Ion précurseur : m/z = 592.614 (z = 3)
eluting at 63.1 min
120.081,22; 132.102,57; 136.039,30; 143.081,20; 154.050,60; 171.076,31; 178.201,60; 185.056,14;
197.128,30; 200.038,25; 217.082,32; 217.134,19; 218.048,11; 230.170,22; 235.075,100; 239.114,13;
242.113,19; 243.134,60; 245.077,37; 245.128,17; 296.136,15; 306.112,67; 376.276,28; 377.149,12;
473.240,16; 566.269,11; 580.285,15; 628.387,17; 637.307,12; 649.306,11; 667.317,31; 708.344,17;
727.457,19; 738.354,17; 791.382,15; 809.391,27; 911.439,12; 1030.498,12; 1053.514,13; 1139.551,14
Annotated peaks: 132.102 y1 +L, 235.075 b2 +SM(ox), 306.112 b3 +A, 377.149 b4 +A, 243.134 y2-18, 171.076 b2-64, 242.113 b3-64, 296.136 int. GHT, 473.240 int. PFLD, 120.081 imm. F
Candidate: SM(ox)AASGNLGHTPFLDEL [85%]
Mods: oxidation on M2
Calculated monoisotopic mass: 1774.8196 Da
Source protein: Cytochrome b-c1 complex subunit 2, mitochondrial (Uqcrc2, Q9DB77)
Protein positions: 437-453
Taxon: Mus musculus
Precursor neutral mass: 1774.820 Da
Stretches of unproven order: S1-M2, S5-E16

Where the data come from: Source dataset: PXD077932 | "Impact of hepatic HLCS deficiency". The biological material was derived from Mus musculus. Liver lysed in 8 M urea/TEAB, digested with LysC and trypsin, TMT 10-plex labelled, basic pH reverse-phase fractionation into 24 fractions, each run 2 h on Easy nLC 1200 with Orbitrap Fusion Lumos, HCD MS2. Sample conditions: run type: fraction series; material: liver; genotype: Hlcs floxed; time: 24 h fasted; tmt mix: eGFP-injected control and iCre-injected Hlcs liver knockout; fraction: 7. Proteins were cut into peptides with trypsin. Tandem mass spectra were obtained on Orbitrap Fusion Lumos by means of HCD fragmentation.